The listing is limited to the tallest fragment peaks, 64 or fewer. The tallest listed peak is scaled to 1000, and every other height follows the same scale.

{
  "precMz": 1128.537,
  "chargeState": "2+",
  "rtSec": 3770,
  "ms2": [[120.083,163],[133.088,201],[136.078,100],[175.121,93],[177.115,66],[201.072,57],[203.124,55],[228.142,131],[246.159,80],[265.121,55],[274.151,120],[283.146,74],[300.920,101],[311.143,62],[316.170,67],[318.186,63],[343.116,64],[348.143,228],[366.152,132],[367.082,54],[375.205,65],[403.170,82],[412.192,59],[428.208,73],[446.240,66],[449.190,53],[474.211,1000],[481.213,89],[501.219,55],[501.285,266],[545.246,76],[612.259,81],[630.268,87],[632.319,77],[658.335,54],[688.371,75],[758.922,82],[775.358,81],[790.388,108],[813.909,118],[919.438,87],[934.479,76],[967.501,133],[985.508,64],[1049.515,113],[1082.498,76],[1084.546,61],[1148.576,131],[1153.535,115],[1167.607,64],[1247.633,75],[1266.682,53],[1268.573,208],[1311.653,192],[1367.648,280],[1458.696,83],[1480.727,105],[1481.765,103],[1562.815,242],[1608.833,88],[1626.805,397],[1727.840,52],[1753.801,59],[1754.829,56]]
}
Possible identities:
- MSFYTPAFYVDM(+15.99)VELAEAR: almost certain
Mods: oxidation on M12
Chemical formula: C103H150N22O31S2
Calculated mass: 2255.0279 Da
Intensity explained: 36%
Source protein: Hydroxymethylglutaryl-CoA synthase (mvaS, A0A1D2L756)
Organism: Brochothrix thermosphacta
Measured neutral mass: 2255.059 Da
Fragment annotation: 1626.805 y14, 1562.815 y14-CH4SO, 348.143 b3-H2O, 1311.653 y11, 120.083 Imm-F, 366.152 b3, 1148.576 y10, 813.909 y14^2+, 1049.515 y9, 136.078 Imm-Y, 175.121 y1, 630.268 b5, 612.259 b5-H2O, 246.159 y2, 934.479 y8, 688.371 y6, 316.170 internal PAF, 446.240 y4, 375.205 y3, 985.508 y9-CH4SO, 412.192 internal FYT, 201.072 b2-H2O, 1727.840 y15
Another precursor seems to contribute: MVDGVC(+57.02)LIVDAYEGTMPQTR, 2+, precursor 1128.05. Ions: 403.170 b4, 501.285 y4, 775.358 b7, 919.438 y8, 1268.573 y11, 1367.648 y12, 1480.727 y13

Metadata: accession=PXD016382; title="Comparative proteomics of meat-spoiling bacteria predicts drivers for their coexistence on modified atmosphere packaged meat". Conditions of this sample: material: bacterial cells; medium: meat simulation medium; time: exponential growth phase. Digestion protease: trypsin. The spectra come from Q Exactive HF-X, and fragmentation was by HCD.